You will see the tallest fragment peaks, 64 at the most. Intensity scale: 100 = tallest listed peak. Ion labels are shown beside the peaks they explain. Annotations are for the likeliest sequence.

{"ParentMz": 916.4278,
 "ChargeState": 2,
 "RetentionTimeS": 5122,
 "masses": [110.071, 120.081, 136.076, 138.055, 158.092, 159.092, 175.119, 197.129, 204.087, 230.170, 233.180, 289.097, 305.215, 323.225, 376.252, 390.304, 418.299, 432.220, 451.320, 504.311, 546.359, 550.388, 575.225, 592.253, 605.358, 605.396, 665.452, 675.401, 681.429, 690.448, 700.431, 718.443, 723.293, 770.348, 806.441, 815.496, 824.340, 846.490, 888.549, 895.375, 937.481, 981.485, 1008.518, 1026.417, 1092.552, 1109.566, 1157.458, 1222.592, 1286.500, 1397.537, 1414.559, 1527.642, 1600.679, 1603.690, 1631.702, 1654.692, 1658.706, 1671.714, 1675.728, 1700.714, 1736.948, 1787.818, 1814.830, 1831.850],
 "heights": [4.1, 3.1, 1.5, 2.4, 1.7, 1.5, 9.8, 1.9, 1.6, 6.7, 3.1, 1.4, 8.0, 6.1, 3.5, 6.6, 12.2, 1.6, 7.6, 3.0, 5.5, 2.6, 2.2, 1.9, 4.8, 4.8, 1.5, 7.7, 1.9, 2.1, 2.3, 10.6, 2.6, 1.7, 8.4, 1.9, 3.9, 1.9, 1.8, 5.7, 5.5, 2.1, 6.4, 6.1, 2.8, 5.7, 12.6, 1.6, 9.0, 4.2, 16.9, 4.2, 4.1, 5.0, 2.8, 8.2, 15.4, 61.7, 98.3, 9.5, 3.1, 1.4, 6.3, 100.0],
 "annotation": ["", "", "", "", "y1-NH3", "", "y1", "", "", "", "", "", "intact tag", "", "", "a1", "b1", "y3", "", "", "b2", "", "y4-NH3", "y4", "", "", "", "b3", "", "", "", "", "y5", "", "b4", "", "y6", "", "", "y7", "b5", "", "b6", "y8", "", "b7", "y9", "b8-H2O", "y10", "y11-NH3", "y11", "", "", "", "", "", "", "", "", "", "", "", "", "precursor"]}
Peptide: [TMTpro]-LQEMMATMC[Carbamidomethyl]QER
Confidence in the match: 0.99
Other candidates: none in contention
Molecular formula: C67[13C]7H127N19[15N]2O24S4
Matched intensity: 44%
Protein: tRNA N6-adenosine threonylcarbamoyltransferase (Osgep, Q9WVS2)
Position in protein: 269-280
Organism: Rattus norvegicus
Observed mass: 1830.841 Da
Residues whose order the peaks leave open: Q10-E11

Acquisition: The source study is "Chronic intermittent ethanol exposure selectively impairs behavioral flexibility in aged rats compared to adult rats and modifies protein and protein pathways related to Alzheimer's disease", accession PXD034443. The sample was obtained from Rattus norvegicus. Sample details: material: hippocampus; time: young adult (8 weeks old at start); tmt mix: ethanol gavage and water gavage rats; fraction: 7. Proteins were digested with trypsin. Spectra were acquired on Q Exactive HF.